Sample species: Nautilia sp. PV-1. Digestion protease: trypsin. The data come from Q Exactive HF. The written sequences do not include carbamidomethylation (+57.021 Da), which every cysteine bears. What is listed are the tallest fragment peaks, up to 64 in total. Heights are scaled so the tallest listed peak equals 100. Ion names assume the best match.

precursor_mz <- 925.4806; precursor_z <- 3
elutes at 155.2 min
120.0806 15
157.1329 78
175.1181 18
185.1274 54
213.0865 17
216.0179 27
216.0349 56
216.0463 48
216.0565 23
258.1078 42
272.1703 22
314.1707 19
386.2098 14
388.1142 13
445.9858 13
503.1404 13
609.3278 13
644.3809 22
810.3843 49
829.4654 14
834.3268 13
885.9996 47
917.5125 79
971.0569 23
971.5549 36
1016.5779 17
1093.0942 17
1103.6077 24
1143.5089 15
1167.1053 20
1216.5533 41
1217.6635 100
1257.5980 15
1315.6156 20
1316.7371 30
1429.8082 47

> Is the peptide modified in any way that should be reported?
Yes - oxidation on M5.

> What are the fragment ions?
175.12 y1 +R | 644.38 y5 | 917.51 y8 +SSV | 1016.58 y9 +V | 1103.61 y10 +S | 1217.66 y11 +N | 609.33 y11²⁺ | 1316.74 y12 +V | 1429.81 y13 +L | 829.47 y15²⁺ +EV | 886.00 y16²⁺ +L | 971.06 y18²⁺ +GI | 1093.09 y20²⁺ +DE | 185.13 b2 +AL | 314.17 b3 +E | 834.33 b7 | 157.13 a2 | 971.55 y18²⁺ iso1

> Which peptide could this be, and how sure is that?
ALEEM[Oxidation]DEGILEVLVNSVSSVQNVKR
Probability: 99%
Other candidates: nothing close